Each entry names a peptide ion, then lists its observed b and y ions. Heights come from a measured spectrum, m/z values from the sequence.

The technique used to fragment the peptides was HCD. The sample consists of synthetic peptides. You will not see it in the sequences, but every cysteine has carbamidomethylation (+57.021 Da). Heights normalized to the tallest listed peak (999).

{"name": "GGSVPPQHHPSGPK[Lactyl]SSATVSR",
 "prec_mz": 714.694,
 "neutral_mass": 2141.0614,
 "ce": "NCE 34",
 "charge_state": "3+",
 "MZ": [115.050,175.119,202.082,262.151,301.151,398.203,462.267,502.772,531.283,533.304,620.336,623.315,623.325,691.855,707.368,760.374,760.384,824.414,872.940,897.433,907.484,921.466,1004.537,1061.559,1148.591,1245.643,1382.702,1519.761],
 "intensity": [7,35,130,17,21,8,14,67,35,28,38,120,120,40,111,54,54,23,194,24,23,999,48,64,46,361,65,16],
 "ion": ["b2","y1","b3","y2","b4","b5","y4","y9++","y10++","y5","y6","b7","y12++","y13++","y7","b8","y14++","y15++","y16++","b9","y8","y17++","y9","y10","y11","y12","y13","y14"]}

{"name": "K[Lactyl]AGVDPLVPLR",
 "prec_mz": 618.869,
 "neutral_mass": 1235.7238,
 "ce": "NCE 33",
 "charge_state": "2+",
 "MZ": [175.119,272.160,288.203,329.182,347.734,385.256,405.248,428.250,484.324,543.277,597.408,640.330,694.461,753.414,809.488,852.483,908.556,965.578,1036.615],
 "intensity": [66,213,9,264,16,347,3,50,43,75,25,3,999,20,249,23,44,465,193],
 "ion": ["y1","b2","y2","b3","y6++","y3","y7++","b4","y4","b5","y5","b6","y6","b7","y7","b8","y8","y9","y10"]}

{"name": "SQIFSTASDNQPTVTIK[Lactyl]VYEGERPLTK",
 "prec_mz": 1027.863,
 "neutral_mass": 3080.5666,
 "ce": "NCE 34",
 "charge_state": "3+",
 "MZ": [147.113,216.098,248.160,329.182,458.297,476.250,614.398,800.462,803.446,929.505,952.030,1073.081,1092.568,1130.595,1174.111,1191.637,1209.629,1391.753,1504.837,1605.885,1704.953,1903.053],
 "intensity": [58,999,18,343,64,29,55,142,26,86,111,27,255,33,40,170,42,236,82,251,35,215],
 "ion": ["y1","b2","y2","b3","y4","b4","y5","y7","y13++","y8","y16++","y18++","y9","y19++","y20++","y10","y21++","y11","y12","y13","y14","y16"]}

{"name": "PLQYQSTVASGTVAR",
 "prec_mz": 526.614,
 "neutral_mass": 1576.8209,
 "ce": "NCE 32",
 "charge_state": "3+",
 "MZ": [175.119,211.144,246.156,295.666,339.203,345.224,431.243,446.272,502.266,503.294,590.326,630.325,661.363,684.349,717.357,760.431,818.404,861.479,917.473,948.511,988.510,1132.563],
 "intensity": [412,92,103,16,408,59,18,209,170,585,726,274,999,37,75,151,170,81,21,27,13,9],
 "ion": ["y1","b2","y2","y6++","b3","y3","y9++","y4","b4","y5","y6","b5","y7","y13++","b6","y8","b7","y9","b8","y10","b9","b11"]}

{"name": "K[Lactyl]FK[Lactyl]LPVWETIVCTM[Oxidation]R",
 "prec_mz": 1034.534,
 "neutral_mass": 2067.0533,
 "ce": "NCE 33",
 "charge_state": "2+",
 "MZ": [175.119,348.192,423.202,548.308,661.392,758.445,857.513,860.942,1172.635],
 "intensity": [81,230,18,999,92,15,10,68,8],
 "ion": ["y1","b2","y3","b3","b4","b5","b6","y13++","b8"]}

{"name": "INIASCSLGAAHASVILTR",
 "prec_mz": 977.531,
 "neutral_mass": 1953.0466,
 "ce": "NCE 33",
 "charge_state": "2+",
 "MZ": [175.119,228.134,276.167,341.218,688.435,759.472,771.906,807.425,896.531,967.568,1038.605,1095.627,1208.711,1295.743,1455.774,1542.806,1613.843],
 "intensity": [563,999,109,423,139,190,156,194,452,314,181,943,177,498,155,569,216],
 "ion": ["y1","b2","y2","b3","y6","y7","y15++","y16++","y8","y9","y10","y11","y12","y13","y14","y15","y16"]}

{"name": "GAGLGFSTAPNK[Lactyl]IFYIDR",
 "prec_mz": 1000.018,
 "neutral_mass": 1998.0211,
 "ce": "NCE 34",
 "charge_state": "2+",
 "MZ": [175.119,186.087,290.146,299.171,403.230,566.293,619.332,713.362,826.446,1140.605,1237.658,1308.695,1409.742,1496.774,1643.843,1700.864],
 "intensity": [373,122,85,48,72,128,35,184,86,55,999,315,239,401,64,158],
 "ion": ["y1","b3","y2","b4","y3","y4","y9++","y5","y6","y8","y9","y10","y11","y12","y13","y14"]}

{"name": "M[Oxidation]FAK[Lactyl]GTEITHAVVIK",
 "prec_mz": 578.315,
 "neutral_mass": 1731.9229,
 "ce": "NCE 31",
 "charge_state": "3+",
 "MZ": [147.113,260.197,295.111,333.719,359.265,362.670,366.148,384.242,440.784,458.334,529.371,534.258,555.830,566.264,584.340,638.306,666.430,684.398,719.917,737.374,767.477,853.376,880.561,966.460,1009.604,1110.652,1167.673],
 "intensity": [999,421,290,207,130,10,386,215,7,87,176,8,151,148,795,118,370,317,246,16,302,68,113,5,64,20,203],
 "ion": ["y1","y2","b2","y6++","y3","b6++","b3","y7++","y8++","y4","y5","b9++","y10++","b4","y11++","b11++","y6","y12++","y13++","b13++","y7","b7","y8","b8","y9","y10","y11"]}

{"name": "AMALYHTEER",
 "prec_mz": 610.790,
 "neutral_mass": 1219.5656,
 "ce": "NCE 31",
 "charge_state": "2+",
 "MZ": [175.119,203.085,274.122,304.162,336.159,344.168,417.691,433.204,459.213,474.233,509.751,534.252,550.269,575.271,671.311,788.376,834.374,917.419,947.458,1018.495],
 "intensity": [358,13,9,339,341,8,328,137,5,162,238,514,2,24,961,4,999,1,320,194],
 "ion": ["y1","b2","b3","y2","y5++","b6++","y6++","y3","b8++","y7++","y8++","y4","b5","y9++","y5","b7","y6","b8","y7","y8"]}

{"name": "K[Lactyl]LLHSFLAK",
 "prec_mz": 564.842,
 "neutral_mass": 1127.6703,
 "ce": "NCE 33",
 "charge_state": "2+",
 "MZ": [147.113,218.150,314.207,326.195,331.234,351.700,399.729,408.242,427.292,456.271,464.784,478.302,491.790,564.350,565.334,651.382,702.393,798.451,815.477,911.535,928.561,982.572],
 "intensity": [472,455,368,36,134,100,68,169,234,22,74,106,12,547,999,158,524,363,995,375,231,212],
 "ion": ["y1","y2","b2","b5++","y3","y6++","b6++","y7++","b3","b7++","y8++","y4","b8++","b4","y5","b5","y6","b6","y7","b7","y8","b8"]}